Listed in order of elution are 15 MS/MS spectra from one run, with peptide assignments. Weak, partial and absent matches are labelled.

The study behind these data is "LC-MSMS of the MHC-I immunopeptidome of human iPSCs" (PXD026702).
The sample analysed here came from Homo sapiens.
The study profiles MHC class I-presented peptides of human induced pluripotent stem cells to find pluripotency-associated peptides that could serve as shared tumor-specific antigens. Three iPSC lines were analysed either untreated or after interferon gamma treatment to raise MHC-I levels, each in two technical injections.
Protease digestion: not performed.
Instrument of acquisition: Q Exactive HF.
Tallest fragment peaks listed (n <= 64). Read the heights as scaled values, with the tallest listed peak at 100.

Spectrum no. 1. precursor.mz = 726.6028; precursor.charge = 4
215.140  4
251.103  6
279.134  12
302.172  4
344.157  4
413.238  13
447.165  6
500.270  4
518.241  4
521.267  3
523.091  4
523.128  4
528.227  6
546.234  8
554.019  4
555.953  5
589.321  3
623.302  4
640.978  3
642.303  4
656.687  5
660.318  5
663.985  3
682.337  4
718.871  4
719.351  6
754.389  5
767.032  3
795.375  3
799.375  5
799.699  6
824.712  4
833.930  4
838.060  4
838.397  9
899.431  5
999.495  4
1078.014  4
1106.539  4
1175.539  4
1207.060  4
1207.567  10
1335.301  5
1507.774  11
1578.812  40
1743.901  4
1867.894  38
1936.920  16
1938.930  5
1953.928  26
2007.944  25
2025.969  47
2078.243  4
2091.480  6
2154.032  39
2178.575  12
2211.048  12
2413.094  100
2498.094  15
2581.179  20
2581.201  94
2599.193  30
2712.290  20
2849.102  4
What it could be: no reliable match
Measured neutral mass: 2902.382 Da

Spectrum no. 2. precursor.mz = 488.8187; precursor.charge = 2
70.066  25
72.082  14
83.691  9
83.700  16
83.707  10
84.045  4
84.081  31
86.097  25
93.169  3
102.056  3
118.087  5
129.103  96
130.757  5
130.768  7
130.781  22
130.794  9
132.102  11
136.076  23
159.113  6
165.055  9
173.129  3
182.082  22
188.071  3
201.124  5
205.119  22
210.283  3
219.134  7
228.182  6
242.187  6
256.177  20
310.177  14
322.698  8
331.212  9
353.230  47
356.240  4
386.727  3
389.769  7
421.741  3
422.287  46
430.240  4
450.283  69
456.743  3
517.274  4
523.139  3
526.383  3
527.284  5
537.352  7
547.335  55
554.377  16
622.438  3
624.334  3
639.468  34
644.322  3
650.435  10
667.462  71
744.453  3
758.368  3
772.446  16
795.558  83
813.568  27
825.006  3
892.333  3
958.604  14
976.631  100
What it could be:
- KARVVLKY: moderate
Measured neutral mass: 975.623 Da
Fragment ions:
72.082  Imm-V
84.081  Imm-K-NH3
86.097  Imm-L/I
136.076  Imm-Y
182.082  y1
310.177  y2
356.240  b3
389.769  b7-NH3^2
526.383  a5
537.352  b5-NH3
554.377  b5
639.468  a6
650.435  b6-NH3
667.462  b6
795.558  b7
976.631  prec
Apparently also in the isolation window: RVPPPPQSV, 2+, precursor 488.78. Ions: y1 118.087, y2 205.119, b2 256.177, b3 353.230, b4 450.283, y5 527.284, b5 547.335, y6 624.334, b7 772.446

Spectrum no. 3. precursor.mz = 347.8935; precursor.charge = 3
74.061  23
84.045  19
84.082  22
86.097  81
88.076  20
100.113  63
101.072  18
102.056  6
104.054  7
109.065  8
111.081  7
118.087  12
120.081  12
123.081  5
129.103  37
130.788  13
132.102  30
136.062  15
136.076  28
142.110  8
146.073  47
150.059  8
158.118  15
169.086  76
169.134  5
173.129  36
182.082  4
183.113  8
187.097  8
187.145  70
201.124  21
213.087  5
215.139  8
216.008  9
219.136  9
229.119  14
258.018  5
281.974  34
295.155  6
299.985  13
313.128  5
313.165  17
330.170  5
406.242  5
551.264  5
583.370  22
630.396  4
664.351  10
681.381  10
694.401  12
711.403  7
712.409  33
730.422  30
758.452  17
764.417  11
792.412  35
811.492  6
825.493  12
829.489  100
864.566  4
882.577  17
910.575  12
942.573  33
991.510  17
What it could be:
- DLKKKIPSL: very weak
- KKKIPDTVL: very weak
Measured neutral mass: 1040.659 Da
Fragment ions under the best match:
84.082  Imm-K-NH3
86.097  Imm-L/I
132.102  y1
201.124  a2
219.136  y2
229.119  b2
882.577  a8
910.575  b8

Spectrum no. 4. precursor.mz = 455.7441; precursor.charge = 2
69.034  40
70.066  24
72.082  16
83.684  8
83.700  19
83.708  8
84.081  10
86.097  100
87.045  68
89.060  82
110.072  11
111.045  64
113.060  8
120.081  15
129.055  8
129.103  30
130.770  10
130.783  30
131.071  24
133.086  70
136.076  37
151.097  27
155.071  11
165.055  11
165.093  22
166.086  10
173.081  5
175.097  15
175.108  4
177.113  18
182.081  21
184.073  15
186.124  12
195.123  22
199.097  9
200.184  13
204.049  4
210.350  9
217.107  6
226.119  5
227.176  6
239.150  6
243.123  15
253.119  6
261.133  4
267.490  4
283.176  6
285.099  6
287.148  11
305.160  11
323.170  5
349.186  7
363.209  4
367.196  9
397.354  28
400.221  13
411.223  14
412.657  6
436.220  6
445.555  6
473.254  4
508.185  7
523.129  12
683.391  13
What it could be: unassigned
Measured neutral mass: 909.474 Da

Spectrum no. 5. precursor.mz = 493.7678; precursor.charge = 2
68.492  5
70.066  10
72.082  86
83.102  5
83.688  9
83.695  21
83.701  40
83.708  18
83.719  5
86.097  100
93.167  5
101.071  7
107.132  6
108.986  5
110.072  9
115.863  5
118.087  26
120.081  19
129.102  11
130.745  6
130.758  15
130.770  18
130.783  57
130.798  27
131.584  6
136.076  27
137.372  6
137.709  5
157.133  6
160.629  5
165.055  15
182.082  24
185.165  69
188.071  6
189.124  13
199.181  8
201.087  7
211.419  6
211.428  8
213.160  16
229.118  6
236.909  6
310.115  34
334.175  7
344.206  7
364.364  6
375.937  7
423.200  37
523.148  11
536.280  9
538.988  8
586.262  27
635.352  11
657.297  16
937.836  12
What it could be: not identified
Measured neutral mass: 985.521 Da

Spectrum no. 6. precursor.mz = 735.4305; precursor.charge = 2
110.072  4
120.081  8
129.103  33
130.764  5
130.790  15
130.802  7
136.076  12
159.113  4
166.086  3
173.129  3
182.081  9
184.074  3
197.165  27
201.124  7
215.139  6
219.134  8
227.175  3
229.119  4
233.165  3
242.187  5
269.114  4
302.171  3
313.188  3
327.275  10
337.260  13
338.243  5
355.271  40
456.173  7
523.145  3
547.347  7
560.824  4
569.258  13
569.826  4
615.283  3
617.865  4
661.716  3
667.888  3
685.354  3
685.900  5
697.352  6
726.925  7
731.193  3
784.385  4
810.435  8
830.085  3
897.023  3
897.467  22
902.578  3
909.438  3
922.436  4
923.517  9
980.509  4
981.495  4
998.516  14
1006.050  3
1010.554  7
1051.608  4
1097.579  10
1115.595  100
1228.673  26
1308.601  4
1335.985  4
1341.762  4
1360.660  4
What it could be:
- KIIPENDIKSLTV: very strong
Explained intensity: 55% | Backbone bonds with an ion: 8 of 12 | Organism: Homo sapiens | Measured neutral mass: 1468.846 Da | Residues whose order the peaks leave open: P4-D7, T12-V13
Fragment ions:
201.124  y2-H2O
215.139  internal-LT
219.134  y2
227.175  internal-II
229.119  internal-DI
242.187  b2
302.171  internal-SLT
327.275  a3
337.260  b3-H2O
338.243  b3-NH3
355.271  b3
456.173  internal-PEND
547.347  y5
560.824  b10-H2O^2
569.258  internal-PENDI
569.826  b10^2
667.888  b12-H2O^2
697.352  internal-PENDIK
726.925  prec-NH3^2
810.435  b7
923.517  b8
1051.608  b9
1097.579  y10-H2O
1115.595  y10
1228.673  y11
1341.762  y12

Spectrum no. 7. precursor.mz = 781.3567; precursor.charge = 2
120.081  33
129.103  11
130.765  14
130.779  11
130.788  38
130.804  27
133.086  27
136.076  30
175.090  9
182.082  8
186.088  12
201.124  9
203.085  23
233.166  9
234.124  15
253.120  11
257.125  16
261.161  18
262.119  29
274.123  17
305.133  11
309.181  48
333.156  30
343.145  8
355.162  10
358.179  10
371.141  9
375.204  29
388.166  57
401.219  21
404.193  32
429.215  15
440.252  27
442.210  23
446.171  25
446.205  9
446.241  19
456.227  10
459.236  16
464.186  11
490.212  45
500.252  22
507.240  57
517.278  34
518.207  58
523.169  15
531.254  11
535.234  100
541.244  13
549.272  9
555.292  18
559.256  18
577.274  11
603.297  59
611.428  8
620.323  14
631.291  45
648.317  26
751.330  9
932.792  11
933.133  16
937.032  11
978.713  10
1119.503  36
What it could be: no reliable match
Measured neutral mass: 1560.699 Da

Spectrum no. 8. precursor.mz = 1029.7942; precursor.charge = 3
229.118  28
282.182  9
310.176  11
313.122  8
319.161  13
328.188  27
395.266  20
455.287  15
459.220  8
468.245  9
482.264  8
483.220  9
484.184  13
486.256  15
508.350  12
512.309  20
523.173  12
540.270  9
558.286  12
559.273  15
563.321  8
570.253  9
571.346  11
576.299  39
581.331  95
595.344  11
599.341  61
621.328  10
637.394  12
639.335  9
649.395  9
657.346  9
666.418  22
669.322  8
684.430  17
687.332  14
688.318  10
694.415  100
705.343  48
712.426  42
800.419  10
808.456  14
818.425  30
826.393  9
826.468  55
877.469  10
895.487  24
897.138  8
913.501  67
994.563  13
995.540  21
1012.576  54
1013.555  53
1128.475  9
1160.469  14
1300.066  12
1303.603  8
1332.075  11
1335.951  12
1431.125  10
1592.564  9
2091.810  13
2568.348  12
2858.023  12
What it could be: no peptide assigned
Measured neutral mass: 3086.361 Da

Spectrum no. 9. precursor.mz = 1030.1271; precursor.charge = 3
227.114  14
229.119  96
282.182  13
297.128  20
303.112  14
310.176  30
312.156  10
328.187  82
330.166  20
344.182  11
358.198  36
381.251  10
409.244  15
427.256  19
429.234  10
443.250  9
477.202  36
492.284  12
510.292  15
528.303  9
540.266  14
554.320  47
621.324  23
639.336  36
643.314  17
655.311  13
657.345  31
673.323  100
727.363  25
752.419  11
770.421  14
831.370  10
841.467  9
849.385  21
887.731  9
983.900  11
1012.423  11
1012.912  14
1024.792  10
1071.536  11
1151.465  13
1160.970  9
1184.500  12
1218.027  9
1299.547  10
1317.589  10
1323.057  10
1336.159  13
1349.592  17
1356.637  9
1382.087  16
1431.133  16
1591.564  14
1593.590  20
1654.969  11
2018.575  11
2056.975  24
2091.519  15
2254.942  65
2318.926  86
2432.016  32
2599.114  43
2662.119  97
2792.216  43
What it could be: unknown
Measured neutral mass: 3087.359 Da

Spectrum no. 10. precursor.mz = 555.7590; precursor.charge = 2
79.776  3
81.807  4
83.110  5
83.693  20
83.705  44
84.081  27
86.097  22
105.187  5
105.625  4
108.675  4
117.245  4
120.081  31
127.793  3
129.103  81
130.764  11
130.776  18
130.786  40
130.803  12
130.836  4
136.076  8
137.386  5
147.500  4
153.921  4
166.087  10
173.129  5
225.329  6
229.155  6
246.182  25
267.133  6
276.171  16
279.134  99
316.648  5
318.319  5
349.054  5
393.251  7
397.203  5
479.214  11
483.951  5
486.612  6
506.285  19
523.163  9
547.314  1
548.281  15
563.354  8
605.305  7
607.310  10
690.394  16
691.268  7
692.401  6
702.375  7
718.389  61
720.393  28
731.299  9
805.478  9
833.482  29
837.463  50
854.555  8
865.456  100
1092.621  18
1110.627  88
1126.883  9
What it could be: none found
Measured neutral mass: 1109.503 Da

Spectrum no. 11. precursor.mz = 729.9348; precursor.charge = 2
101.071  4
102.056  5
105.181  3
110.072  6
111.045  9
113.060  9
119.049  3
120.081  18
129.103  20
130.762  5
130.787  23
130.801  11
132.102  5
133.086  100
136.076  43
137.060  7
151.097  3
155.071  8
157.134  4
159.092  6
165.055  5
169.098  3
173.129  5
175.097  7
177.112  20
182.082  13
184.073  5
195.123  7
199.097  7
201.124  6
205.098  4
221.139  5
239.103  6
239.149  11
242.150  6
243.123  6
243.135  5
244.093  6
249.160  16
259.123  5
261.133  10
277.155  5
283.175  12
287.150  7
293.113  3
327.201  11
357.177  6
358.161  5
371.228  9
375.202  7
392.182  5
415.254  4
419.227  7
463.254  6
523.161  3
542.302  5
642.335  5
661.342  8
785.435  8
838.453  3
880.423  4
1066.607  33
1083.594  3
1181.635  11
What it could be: no peptide assigned
Measured neutral mass: 1457.855 Da

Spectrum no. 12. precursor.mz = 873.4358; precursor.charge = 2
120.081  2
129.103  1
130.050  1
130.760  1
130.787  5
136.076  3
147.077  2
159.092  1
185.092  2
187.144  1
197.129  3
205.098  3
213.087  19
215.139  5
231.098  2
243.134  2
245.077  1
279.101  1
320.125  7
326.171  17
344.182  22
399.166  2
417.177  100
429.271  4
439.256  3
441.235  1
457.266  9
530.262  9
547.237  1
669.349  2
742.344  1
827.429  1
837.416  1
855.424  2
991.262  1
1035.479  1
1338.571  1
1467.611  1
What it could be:
- FGDPLSPLQSMAAQRQ: strong
Explained intensity: 68% | Backbone bonds with an ion: 6 of 15 | Organism: Homo sapiens | Measured neutral mass: 1744.857 Da | Residues whose order the peaks leave open: F1-G2, S6-L8, Q9-R15
Fragment ions:
120.081  Imm-F
130.050  y1-NH3
147.077  y1
185.092  internal-SP
205.098  b2
213.087  internal-DP
320.125  b3
326.171  internal-DPL
399.166  b4-H2O
417.177  b4
530.262  b5
827.429  b8

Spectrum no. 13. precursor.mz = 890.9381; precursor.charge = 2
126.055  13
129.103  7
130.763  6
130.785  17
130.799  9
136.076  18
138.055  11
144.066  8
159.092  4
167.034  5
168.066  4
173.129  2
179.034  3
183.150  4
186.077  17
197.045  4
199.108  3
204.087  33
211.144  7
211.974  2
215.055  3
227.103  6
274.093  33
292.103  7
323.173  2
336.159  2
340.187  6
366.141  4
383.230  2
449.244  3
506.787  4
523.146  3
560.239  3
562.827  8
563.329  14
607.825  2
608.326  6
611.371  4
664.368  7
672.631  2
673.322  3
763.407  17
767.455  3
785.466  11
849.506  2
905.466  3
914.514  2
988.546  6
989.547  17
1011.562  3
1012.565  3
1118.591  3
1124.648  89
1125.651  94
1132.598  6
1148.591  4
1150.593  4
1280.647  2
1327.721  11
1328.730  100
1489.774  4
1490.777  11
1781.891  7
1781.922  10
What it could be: unassigned
Measured neutral mass: 1779.862 Da

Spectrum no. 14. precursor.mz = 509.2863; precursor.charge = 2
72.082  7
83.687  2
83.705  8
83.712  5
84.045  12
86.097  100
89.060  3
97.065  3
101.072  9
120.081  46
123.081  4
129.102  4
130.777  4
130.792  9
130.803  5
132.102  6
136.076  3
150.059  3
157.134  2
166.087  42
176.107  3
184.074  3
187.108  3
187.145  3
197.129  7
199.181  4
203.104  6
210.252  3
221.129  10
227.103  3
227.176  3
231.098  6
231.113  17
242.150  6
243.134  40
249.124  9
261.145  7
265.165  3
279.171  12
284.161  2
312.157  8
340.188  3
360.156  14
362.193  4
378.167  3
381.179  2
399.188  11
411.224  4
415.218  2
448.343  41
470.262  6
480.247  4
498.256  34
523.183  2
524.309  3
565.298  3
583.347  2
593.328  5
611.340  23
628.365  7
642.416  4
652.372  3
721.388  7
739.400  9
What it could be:
- SPVDVLQIF: strong
Explained intensity: 57% | Backbone bonds with an ion: 6 of 8 | Organism: Homo sapiens | Measured neutral mass: 1016.558 Da | Residues whose order the peaks leave open: S1-V3
Fragment ions:
72.082  Imm-V
84.045  Imm-Q-NH3
86.097  Imm-L/I
101.072  Imm-Q
120.081  Imm-F
166.087  y1
197.129  internal-PV
242.150  internal-LQ
279.171  y2
284.161  b3
312.157  internal-PVD
381.179  b4-H2O
399.188  b4
411.224  internal-PVDV
470.262  a5
480.247  b5-H2O
498.256  b5
524.309  internal-PVDVL
583.347  a6
593.328  b6-H2O
611.340  b6
721.388  b7-H2O
739.400  b7

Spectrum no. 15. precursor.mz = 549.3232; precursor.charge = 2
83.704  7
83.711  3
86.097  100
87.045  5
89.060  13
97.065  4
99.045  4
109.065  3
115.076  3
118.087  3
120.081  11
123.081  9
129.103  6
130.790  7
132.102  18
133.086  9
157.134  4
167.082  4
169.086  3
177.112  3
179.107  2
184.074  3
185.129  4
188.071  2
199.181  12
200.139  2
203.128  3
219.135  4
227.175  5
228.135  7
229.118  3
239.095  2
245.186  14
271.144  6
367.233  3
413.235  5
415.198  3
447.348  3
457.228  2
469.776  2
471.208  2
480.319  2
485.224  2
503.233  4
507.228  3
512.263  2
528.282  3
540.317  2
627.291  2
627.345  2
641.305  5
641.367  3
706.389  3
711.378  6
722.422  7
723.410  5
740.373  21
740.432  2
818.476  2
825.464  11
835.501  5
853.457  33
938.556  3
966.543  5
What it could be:
- (pyro)-QLMREVLLL: strong
Explained intensity: 50% | Backbone bonds with an ion: 5 of 8 | Organism: Homo sapiens | Measured neutral mass: 1096.632 Da | Residues whose order the peaks leave open: Q1-R4
Fragment ions:
86.097  Imm-L/I
132.102  y1
227.175  y2-H2O
229.118  internal-EV
245.186  y2
512.263  b4
540.317  prec-H2O^2
641.305  b5
740.373  b6
825.464  a7
853.457  b7
966.543  b8